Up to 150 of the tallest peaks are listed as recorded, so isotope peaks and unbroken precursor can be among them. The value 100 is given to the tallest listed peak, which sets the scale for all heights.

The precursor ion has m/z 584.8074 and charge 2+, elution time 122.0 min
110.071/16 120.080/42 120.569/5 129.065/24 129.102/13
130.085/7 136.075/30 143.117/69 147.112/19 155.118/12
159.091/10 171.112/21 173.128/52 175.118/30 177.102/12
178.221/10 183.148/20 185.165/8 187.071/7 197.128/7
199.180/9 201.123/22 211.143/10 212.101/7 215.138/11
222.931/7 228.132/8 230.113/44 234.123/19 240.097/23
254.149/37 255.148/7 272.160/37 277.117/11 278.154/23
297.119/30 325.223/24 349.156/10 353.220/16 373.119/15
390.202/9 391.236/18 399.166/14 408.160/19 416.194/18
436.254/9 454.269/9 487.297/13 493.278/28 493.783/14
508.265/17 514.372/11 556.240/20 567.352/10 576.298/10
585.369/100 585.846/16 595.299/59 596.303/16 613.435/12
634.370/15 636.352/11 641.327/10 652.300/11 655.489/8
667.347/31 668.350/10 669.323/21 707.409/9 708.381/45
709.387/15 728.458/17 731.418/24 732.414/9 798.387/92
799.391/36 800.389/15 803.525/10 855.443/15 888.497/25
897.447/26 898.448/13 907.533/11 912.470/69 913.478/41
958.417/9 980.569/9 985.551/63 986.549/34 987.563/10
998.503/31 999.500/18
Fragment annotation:
m/z 147.112: y1
m/z 278.154: y2
m/z 391.236: y3
m/z 667.347: y5
m/z 798.387: y6
m/z 897.447: y7
m/z 998.503: y8
m/z 171.112: b2
m/z 272.160: b3
m/z 129.102: y1-H2O
m/z 130.085: y1-NH3
m/z 254.149: b3-H2O
m/z 353.220: b4-H2O
m/z 143.117: a2
m/z 576.298: parent-NH3++
m/z 390.202: internal FEI
m/z 408.160: internal MFE
m/z 120.080: imm F
m/z 668.350: y5 13C
m/z 799.391: y6 13C
m/z 800.389: y6 13C2
m/z 898.448: y7 13C
m/z 999.500: y8 13C
Likeliest peptide: GLTVMFEIMK
Match confidence: 0.99
Modifications: none
Calculated mass: 1167.6032 Da
Error: -2.5 ppm
Intensity explained: 31%
Bond coverage: 7 of 9
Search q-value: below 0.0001
Order not shown by the fragments: G1-L2, F6-E7

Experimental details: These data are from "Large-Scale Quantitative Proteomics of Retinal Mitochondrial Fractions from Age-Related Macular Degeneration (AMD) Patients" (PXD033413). Sample source (organism): Homo sapiens. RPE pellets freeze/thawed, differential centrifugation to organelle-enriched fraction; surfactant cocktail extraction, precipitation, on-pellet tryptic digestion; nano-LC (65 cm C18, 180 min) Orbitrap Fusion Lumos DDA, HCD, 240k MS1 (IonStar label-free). Sample details: material: retinal pigment epithelium, organelle-enriched fraction; clinical group: early AMD (Minnesota Grading System stage 2). Proteins were subjected to digestion with trypsin. Instrument: Orbitrap Fusion Lumos.